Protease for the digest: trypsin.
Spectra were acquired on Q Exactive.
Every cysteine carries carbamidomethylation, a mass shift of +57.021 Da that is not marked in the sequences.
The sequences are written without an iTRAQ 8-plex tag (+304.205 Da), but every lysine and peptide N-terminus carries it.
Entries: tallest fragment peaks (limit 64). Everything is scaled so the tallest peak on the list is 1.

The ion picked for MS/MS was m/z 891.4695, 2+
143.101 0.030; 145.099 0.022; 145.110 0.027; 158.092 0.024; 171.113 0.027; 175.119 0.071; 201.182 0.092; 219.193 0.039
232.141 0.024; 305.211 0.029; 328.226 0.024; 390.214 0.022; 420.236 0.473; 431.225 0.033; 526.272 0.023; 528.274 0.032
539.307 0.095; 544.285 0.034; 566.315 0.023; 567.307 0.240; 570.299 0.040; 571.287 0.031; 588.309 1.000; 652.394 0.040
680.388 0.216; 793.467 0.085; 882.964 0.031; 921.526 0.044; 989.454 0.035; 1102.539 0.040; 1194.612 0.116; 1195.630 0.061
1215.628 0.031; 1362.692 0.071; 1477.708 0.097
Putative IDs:
1. DFIIQTGDPTGTGR (prob. 99%)
Modifications: only the fixed ones | Precursor mass error: -1.0 ppm | Precursor neutral mass: 1780.924 Da
Peak assignments: 175.119 = y1 | 232.141 = y2 | 390.214 = y4 | 588.309 = y6 | 989.454 = y10 | 1102.539 = y11 | 1215.628 = y12 | 1362.692 = y13 | 420.236 = b1 | 567.307 = b2 | 680.388 = b3 | 793.467 = b4 | 921.526 = b5 | 1194.612 = b8 | 158.092 = y1-NH3 | 570.299 = y6-H2O | 571.287 = y6-NH3 | 539.307 = a2 | 652.394 = a3 | 882.964 = precursor-NH3²⁺ | 305.211 = tag ion